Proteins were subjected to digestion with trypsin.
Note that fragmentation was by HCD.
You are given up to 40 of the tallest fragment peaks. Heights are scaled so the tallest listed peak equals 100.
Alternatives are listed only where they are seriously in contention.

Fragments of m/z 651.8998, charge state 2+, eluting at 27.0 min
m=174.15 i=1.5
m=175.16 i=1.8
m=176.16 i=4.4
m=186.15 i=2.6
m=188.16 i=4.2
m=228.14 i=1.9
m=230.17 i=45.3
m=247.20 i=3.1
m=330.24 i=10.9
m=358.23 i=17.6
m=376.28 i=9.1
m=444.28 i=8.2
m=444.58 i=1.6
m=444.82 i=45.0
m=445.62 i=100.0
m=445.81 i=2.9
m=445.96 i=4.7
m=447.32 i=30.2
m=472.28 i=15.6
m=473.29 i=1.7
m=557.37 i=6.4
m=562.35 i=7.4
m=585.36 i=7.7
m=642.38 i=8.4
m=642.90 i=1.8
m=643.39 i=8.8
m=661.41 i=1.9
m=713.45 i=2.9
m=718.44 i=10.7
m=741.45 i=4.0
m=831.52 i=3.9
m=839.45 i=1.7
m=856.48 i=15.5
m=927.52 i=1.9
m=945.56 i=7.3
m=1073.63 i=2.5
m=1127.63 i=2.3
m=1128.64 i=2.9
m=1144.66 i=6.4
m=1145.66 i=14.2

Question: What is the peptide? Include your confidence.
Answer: (tmt)-QNLGVDAK(tmt)
Match confidence: 0.99

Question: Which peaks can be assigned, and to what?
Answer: 228.14 [NL internal]; 230.17 [tag ion]; 330.24 [a1+]; 358.23 [b1+]; 376.28 [y1+]; 444.28 [a2+]; 447.32 [y2+]; 472.28 [b2+]; 473.29 [y7++]; 557.37 [a3+]; 562.35 [y3+]; 585.36 [b3+]; 642.38 [b4+]; 642.90 [parent-H2O++]; 643.39 [parent-NH3++]; 661.41 [y4+]; 713.45 [a5+]; 718.44 [y5+]; 741.45 [b5+]; 831.52 [y6+]; 839.45 [b6-NH3+]; 856.48 [b6+]; 927.52 [b7+]; 945.56 [y7+]